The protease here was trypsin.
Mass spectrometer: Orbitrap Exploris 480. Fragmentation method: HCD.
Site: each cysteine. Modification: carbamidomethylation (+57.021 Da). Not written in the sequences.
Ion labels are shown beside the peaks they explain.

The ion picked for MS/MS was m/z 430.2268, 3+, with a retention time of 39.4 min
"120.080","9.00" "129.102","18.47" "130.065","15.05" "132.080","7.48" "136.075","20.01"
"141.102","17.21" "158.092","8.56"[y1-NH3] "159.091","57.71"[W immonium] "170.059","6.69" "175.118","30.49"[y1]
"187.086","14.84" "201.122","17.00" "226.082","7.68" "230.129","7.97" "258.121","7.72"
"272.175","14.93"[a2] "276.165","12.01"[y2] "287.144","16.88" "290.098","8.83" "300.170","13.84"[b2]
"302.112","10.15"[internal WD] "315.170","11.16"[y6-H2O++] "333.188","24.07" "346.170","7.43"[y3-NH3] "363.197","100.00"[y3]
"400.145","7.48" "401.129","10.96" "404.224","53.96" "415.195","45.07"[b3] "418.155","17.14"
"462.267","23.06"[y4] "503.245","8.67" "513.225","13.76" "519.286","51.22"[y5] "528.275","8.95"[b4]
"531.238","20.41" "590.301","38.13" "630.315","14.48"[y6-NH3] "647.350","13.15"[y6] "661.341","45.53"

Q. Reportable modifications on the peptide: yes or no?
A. No reportable modification.

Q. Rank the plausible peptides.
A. LWDLNQGVSTR
Posterior probability: 99%